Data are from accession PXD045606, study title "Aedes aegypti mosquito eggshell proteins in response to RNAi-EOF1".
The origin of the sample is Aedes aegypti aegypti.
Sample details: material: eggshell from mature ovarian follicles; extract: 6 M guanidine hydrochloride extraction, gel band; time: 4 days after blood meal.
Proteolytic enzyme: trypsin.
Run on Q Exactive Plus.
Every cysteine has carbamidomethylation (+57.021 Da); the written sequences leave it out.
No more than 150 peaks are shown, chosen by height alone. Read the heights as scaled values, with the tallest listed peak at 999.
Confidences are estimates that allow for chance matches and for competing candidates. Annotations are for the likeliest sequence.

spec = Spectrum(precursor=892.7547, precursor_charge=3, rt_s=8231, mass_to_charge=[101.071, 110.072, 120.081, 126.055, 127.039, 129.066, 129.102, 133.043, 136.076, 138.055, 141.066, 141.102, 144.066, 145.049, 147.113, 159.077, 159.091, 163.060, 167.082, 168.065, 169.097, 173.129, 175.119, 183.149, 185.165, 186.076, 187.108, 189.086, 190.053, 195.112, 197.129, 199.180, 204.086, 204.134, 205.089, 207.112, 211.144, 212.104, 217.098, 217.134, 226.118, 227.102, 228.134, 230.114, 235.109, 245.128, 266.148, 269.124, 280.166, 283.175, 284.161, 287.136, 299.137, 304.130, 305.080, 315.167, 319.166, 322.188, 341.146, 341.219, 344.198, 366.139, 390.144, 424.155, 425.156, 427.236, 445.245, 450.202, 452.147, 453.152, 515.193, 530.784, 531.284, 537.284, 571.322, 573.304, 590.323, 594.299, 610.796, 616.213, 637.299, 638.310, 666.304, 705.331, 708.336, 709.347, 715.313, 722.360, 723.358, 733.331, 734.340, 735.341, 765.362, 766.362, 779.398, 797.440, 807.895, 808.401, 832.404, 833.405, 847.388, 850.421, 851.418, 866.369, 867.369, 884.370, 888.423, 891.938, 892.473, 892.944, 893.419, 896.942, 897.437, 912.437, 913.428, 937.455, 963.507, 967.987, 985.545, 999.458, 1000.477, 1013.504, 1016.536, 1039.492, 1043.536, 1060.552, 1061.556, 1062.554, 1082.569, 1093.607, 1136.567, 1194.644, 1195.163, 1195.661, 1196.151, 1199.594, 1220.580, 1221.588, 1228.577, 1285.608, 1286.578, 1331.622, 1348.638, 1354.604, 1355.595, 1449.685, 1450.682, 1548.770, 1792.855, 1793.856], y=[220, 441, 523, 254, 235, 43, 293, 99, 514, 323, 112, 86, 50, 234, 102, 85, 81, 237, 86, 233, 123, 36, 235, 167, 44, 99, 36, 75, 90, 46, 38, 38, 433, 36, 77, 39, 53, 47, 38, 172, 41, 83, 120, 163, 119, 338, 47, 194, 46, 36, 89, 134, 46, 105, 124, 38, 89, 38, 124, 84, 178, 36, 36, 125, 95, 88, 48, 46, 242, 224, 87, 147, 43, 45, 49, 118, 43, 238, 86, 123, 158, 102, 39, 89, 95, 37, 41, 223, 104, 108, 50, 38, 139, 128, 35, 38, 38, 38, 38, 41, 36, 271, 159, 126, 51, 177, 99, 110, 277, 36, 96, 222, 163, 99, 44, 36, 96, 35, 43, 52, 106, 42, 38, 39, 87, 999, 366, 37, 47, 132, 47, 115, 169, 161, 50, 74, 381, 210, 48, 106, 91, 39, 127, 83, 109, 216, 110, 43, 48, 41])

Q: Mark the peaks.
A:
y_1 +R 175.119
y_2 +F 322.188
y_4 +NT 537.284
y_5 +G 594.299
y_6 +Q 722.360
y_7 +Q 850.421
y_8 +I 963.507
y_9 +P 1060.552
y_9(2+) 530.784
y_10 +C 1220.580
y_10(2+) 610.796
y_11 +Q 1348.638
y_12 +T 1449.685
y_13 +V 1548.770
y_15 +PF 1792.855
y_15(2+) 896.942
b_2 +GT 159.077
b_3 +Q 287.136
b_4 +Y 450.202
b_8 884.370
y_6-17 705.331
y_7-18 832.404
y_7-17 833.405
y_9-17 1043.536
y_11-17 1331.622
y_11-17(2+) 666.304
y_15-17(2+) 888.423
y_16-18(2+) 937.455
b_2-18 141.066
b_3-18 269.124
b_8-18 866.369
internal VPF 344.198
internal TQC 390.144
internal PFVT 445.245
internal PFVTQ 573.304
internal PFVTQC 733.331
imm(Q) 101.071
imm(F) 120.081
imm(C(cam)) 133.043
imm(Y) 136.076
y_9(2+) 13C 531.284
y_6 13C 723.358
internal PFVTQC 13C 734.340
internal PFVTQC 13C2 735.341
y_7 13C 851.418
b_8-18 13C 867.369
y_15(2+) 13C 897.437
y_9 13C 1061.556
y_9 13C2 1062.554
y_10 13C 1221.588
y_12 13C 1450.682
y_15 13C 1793.856

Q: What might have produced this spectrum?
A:
#1 GTQYYDGVPFVTQCPIQQGNTFR, 99%

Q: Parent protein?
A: Putative multicopper oxidase (A0A0P6IU09), residues 261 to 283 (shared; other genes: 2).

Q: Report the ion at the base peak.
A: m/z: 1060.552 | Ion: y_9 | Description: the last 9 residues (PIQQGNTFR), charge 1+